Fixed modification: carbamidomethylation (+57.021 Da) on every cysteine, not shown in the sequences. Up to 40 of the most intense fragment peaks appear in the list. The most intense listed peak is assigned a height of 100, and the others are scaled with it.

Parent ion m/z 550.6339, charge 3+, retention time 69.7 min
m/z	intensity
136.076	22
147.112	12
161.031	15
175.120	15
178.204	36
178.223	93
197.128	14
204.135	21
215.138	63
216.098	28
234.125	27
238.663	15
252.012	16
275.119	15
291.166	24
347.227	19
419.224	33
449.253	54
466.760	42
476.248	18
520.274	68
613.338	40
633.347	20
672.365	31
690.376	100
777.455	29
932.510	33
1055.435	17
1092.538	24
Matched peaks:
ion	m/z
y1	147.112
y2	204.135
a2	215.138
SQ internal	216.098
y3	291.166
y5	419.224
y9^2+	466.760
LFSQ internal	476.248
y6	520.274
y7	633.347
y8-H2O	672.365
y8	690.376
y9	932.510
What it could be:
1. ELFSQIK(gg)GLTGASGK, probability 99%
PTMs: a diglycine remnant of ubiquitin on K7 | Elemental formula: C72H120N20O24 | Explained intensity: 52% | Bond coverage: 8 of 14 | Observed mass: 1648.880 Da

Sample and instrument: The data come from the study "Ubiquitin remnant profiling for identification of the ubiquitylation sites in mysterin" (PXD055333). Origin (species): Homo sapiens. The digesting enzyme was trypsin. The instrument in this experiment was Orbitrap Fusion Lumos; ions were fragmented by HCD.